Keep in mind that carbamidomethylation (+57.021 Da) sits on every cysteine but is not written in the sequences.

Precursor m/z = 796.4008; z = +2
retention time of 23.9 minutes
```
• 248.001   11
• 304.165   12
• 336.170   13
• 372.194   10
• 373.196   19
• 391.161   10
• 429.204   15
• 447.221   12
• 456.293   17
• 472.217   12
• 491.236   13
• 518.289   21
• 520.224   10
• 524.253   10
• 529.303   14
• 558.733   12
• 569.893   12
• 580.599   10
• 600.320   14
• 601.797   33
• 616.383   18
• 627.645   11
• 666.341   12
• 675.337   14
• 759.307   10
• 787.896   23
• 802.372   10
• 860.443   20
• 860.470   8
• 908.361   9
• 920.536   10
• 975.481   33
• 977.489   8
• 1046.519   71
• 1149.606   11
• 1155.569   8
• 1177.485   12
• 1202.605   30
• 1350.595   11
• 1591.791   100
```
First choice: EIFGVADEDAEKLR
Confidence: confident
Next best: none in contention
PTMs: none
Monoisotopic mass: 1590.7890 Da
Fragment assignments:
  616.38 y5
  860.44 y7
  975.48 y8
  1046.52 y9
  1202.61 y11
  601.80 y11++
  675.34 y12++
  447.22 b4
  666.34 y12-H2O++
  372.19 b3-H2O
  787.90 precursor-NH3++
  1591.79 precursor
  304.17 int FGV

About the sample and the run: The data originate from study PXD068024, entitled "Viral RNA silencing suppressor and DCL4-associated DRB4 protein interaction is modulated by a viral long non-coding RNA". The sample was prepared from Nicotiana benthamiana. Sample details: material: leaf; treatment: TurboID-EYFP-p14 (bait); extract: streptavidin enrichment of biotinylated proteins; dose: 200 µM biotin; time: 40 h post-infiltration plus 6 h biotin; method: timsTOF Pro 2, DDA. Proteins were subjected to digestion with trypsin.